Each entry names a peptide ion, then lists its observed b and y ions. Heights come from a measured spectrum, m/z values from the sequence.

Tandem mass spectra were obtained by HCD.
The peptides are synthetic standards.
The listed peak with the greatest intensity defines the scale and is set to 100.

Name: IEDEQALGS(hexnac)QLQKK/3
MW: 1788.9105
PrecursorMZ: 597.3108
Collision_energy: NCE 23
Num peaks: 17
147.113 1 y1
243.134 37 b2
275.208 2 y2
358.161 5 b3
403.266 1 y3
487.203 2 b4
496.275 2 y7²⁺
552.817 2 y8²⁺
588.335 4 y9²⁺
615.262 1 b5
652.364 5 y10²⁺
686.299 3 b6
716.886 6 y11²⁺
774.399 100 y12²⁺
799.383 2 b7
838.921 51 y13²⁺
991.542 1 y7

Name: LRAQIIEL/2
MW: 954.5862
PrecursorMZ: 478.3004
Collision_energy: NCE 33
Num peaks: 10
132.102 39 y1
235.148 4 b4²⁺
261.145 4 y2
270.192 4 b2
291.690 3 b5²⁺
341.230 2 b3
469.288 46 b4
582.372 100 b5
695.456 52 b6
824.499 41 b7

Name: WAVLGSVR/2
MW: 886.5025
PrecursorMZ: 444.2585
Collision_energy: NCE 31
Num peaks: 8
175.119 9 y1
258.124 54 b2
357.192 11 b3
361.219 3 y3
418.241 45 y4
531.325 73 y5
630.393 100 y6
701.430 72 y7

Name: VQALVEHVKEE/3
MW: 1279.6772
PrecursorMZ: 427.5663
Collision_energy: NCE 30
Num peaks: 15
148.060 100 y1
228.134 67 b2
299.171 12 b3
321.166 28 y5²⁺
385.688 18 y6²⁺
405.198 69 y3
435.222 65 y7²⁺
491.764 50 y8²⁺
504.266 42 y4
527.282 89 y9²⁺
591.312 16 y10²⁺
641.325 57 y5
770.368 53 y6
869.436 45 y7
982.520 17 y8

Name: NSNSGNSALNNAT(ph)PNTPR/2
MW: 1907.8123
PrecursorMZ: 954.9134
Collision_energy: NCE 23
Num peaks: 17
272.172 44 y2
316.125 8 b3
373.219 7 y3
584.315 100 y5
732.291 11 b8
765.329 23 y6
836.366 14 y7
845.375 18 b9
854.376 17 y16²⁺
897.892 30 y17²⁺
950.409 19 y8
1064.452 44 y9
1073.461 14 b11
1144.498 18 b12
1177.536 25 y10
1248.573 19 y11
1335.605 9 y12

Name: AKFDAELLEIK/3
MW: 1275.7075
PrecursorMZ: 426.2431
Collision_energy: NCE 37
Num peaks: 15
147.113 88 y1
200.139 22 b2
231.621 3 b4²⁺
251.665 4 y4²⁺
260.197 100 y2
267.140 3 b5²⁺
347.208 14 b3
389.239 28 y3
462.235 33 b4
502.324 67 y4
533.272 14 b5
615.408 22 y5
662.314 14 b6
744.450 2 y6
775.398 3 b7

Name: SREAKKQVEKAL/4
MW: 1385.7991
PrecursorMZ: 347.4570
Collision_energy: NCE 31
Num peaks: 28
122.574 2 b2²⁺
132.102 47 y1
187.095 5 b3²⁺
203.139 11 y2
244.140 51 b2
276.828 4 b7³⁺
280.176 3 y5²⁺
331.234 31 y3
338.882 12 y9³⁺
350.709 49 b6²⁺
373.183 100 b3
395.563 14 b10³⁺
408.253 7 y7²⁺
414.738 53 b7²⁺
419.242 33 b11³⁺
433.930 4 y11³⁺
444.220 43 b4
460.277 29 y4
464.272 31 b8²⁺
472.300 8 y8²⁺
528.793 40 b9²⁺
559.345 7 y5
572.315 86 b5
592.841 13 b10²⁺
687.404 3 y6
700.410 22 b6
828.469 4 b7
1056.580 5 b9

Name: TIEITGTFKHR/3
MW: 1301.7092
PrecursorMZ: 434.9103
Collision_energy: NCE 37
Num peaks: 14
175.119 87 y1
215.139 100 b2
294.174 7 y4²⁺
312.178 25 y2
344.698 3 y5²⁺
373.209 11 y6²⁺
423.733 21 y7²⁺
440.273 24 y3
480.275 4 y8²⁺
587.341 22 y4
688.389 9 y5
745.410 40 y6
846.458 68 y7
959.542 4 y8

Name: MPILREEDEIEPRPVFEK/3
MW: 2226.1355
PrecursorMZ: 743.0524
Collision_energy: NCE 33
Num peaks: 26
147.113 100 y1
276.155 15 y2
342.185 12 b3
423.224 12 y3
436.753 50 y7²⁺
455.269 8 b4
557.266 8 b9²⁺
619.345 23 y5
622.338 15 y10²⁺
679.851 8 y11²⁺
804.906 8 b13²⁺
853.433 27 b14²⁺
869.455 8 b7
872.499 73 y7
902.967 19 b15²⁺
943.486 12 y15²⁺
976.501 42 b16²⁺
984.482 77 b8
1000.028 23 y16²⁺
1001.541 19 y8
1041.022 62 b17²⁺
1048.555 50 y17²⁺
1113.525 54 b9
1226.609 12 b10
1243.668 12 y10
1355.651 38 b11